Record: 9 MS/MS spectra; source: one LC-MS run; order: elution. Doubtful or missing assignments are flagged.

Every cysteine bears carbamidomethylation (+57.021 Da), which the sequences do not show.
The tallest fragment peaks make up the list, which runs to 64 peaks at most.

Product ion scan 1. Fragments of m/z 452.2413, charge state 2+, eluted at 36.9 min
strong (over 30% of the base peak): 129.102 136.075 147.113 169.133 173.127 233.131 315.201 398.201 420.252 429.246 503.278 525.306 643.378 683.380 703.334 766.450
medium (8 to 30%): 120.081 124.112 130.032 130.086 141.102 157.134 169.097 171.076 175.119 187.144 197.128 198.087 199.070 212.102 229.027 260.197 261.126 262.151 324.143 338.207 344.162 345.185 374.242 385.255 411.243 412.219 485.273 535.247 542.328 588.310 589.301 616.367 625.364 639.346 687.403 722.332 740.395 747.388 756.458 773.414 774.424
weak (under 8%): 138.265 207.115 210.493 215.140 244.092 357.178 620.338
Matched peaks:
ion	m/z
y1-H2O	129.102
y1-NH3	130.086
y1	147.113
b2-H2O	199.070
y2	260.197
y3	374.242
y4-H2O	485.273
y4	503.278
y5	616.367
y6	687.403
Sequences that fit: {"ESALENLK": "highly likely, 90%"}
Organism: Homo sapiens
Further peaks fit a co-eluting peptide: M(ox)LTINPAK (2+), giving b2 261.126, y3 315.201, y4 429.246, y5 542.328, b5 589.301, y6 643.378, y7 756.458

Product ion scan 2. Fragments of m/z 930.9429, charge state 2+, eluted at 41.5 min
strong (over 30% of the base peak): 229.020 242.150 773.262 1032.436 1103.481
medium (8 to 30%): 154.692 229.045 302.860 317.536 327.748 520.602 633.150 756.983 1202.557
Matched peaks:
ion	m/z
b2	242.150
y9	1032.436
y10	1103.481
y11	1202.557
Sequences that fit: {"IQSTQTVAPNDEDSDIK": "highly likely, 90%"}
Organism: Homo sapiens

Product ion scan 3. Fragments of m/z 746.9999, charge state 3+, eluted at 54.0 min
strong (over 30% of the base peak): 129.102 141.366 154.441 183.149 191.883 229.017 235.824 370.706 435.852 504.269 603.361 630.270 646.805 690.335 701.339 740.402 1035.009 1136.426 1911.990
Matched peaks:
ion	m/z
y6++	370.706
y4	504.269
y6	740.402
b10	1136.426
Sequences that fit: {"ERADSAACCDYSLHVDITR": "about even, 60%"}

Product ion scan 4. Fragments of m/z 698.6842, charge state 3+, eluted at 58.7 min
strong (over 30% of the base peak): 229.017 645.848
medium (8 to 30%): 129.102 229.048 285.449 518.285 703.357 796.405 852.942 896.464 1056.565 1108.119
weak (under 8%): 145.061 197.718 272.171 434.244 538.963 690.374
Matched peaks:
ion	m/z
b2	145.061
y2	272.171
y8++	434.244
y10++	518.285
y13++	645.848
y14++	703.357
y15++	796.405
y16++	852.942
y17++	896.464
Sequences that fit: {"SGASSLWDPASPAPTSGPRPR": "highly likely, 90%"}
Organism: Homo sapiens

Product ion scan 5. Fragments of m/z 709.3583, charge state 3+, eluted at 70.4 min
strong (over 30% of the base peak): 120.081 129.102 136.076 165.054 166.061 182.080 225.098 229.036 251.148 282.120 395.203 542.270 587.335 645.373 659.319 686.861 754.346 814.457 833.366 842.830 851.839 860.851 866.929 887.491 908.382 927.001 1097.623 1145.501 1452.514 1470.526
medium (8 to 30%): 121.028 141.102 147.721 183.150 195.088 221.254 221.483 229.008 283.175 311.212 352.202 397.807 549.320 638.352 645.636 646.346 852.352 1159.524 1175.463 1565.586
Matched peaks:
ion	m/z
imm(F)	120.081
y1-H2O	129.102
b2	225.098
b3	282.120
b4	395.203
b5	542.270
y5	587.335
y12++	686.861
b7	754.346
y7	814.457
Sequences that fit: {"SHGIFPDPSKDMQVPTIEK": "highly likely, 90%"}
Organism: Homo sapiens

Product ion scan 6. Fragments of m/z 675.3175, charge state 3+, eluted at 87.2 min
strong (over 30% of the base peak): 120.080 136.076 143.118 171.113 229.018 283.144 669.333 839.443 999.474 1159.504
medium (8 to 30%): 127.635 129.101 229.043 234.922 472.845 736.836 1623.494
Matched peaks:
ion	m/z
imm(F)	120.080
imm(Y)	136.076
a2	143.118
b2	171.113
y5	669.333
y12++	736.836
y7	839.443
y8	999.474
y9	1159.504
Sequences that fit: {"AVFYAAEICCGLEDLHR": "highly likely, 90%"}
Organism: Homo sapiens

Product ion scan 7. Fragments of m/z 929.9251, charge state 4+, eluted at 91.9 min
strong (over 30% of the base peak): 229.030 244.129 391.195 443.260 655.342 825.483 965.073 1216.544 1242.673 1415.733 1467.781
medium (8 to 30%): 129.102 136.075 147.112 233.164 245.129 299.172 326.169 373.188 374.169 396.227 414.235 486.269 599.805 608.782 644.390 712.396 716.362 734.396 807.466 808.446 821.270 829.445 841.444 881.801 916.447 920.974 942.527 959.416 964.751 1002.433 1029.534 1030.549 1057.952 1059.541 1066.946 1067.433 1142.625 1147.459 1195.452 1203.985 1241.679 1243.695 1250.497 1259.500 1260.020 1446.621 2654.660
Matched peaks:
ion	m/z
y1-H2O	129.102
y1	147.112
internal GSV	244.129
internal LGQ	299.172
b5-H2O	396.227
b5	414.235
internal QIPF	486.269
y10++	599.805
b8	712.396
b9-H2O	807.466
b9-NH3	808.446
b9	825.483
y7	841.444
y24+++	964.751
y17++	1002.433
y18-H2O++	1057.952
y18++	1066.946
y20-NH3++	1195.452
y20++	1203.985
y21-NH3++	1259.500
y24++	1446.621
Sequences that fit: {"LGGSVLGQIPFLQNCEDEDSDEDDELDSVQHKK": "highly likely, 90%"}
Organism: Homo sapiens

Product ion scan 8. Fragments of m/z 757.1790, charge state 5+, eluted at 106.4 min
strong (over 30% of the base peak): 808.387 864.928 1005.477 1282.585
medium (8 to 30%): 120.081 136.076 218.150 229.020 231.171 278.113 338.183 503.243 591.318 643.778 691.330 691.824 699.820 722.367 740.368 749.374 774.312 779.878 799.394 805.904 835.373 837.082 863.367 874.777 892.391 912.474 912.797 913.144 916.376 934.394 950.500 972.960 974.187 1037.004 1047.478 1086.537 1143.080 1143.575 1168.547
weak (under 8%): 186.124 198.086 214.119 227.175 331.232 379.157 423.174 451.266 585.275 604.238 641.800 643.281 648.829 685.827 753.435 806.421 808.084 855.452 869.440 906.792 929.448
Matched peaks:
ion	m/z
imm(F)	120.081
y2	218.150
internal LL	227.175
y3	331.232
internal ISH	338.183
y4-NH3	451.266
y10++	591.318
b5	604.238
y11++	648.829
y12++	722.367
b14-H2O++	740.368
b14++	749.374
y6	753.435
b7-H2O	774.312
y13++	779.878
y14-H2O++	799.394
b15++	805.904
y21+++	808.084
y14++	808.387
y22+++	837.082
b16++	855.452
b8	863.367
y15++	864.928
y23+++	874.777
y24+++	912.474
b9-H2O	916.376
y16++	929.448
b9	934.394
y17++	972.960
y18++	1037.004
b10	1047.478
y19++	1086.537
y20++	1143.080
y20++ M+1	1143.575
Sequences that fit: {"LTCNDTSAALLISHIVQSEIGDFDEALDREHLAK": "almost certain, 99%"}
Organism: Homo sapiens

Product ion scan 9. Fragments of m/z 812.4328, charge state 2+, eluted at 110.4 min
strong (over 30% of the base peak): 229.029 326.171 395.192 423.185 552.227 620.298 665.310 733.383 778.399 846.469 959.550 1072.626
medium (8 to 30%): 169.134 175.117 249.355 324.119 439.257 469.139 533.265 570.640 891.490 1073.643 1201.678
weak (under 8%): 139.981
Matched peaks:
ion	m/z
y1	175.117
b3	324.119
internal PVE	326.171
a4	395.192
b4	423.185
internal PVEL	439.257
y4	533.265
b5	552.227
y5	620.298
b6	665.310
y6	733.383
b7	778.399
y7	846.469
b8	891.490
y8	959.550
y9	1072.626
y10	1201.678
Sequences that fit: {"(pyro)-QDPVELLLLSTQER": "almost certain, 99%"}
Organism: Homo sapiens

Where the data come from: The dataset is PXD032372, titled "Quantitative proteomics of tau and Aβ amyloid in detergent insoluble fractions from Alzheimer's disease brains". The biological material was derived from Homo sapiens. The sample: material: frontal cortex; clinical group: Alzheimer's disease. Peptides were produced with trypsin as the protease. Tandem mass spectra were obtained on Orbitrap Eclipse by means of HCD fragmentation.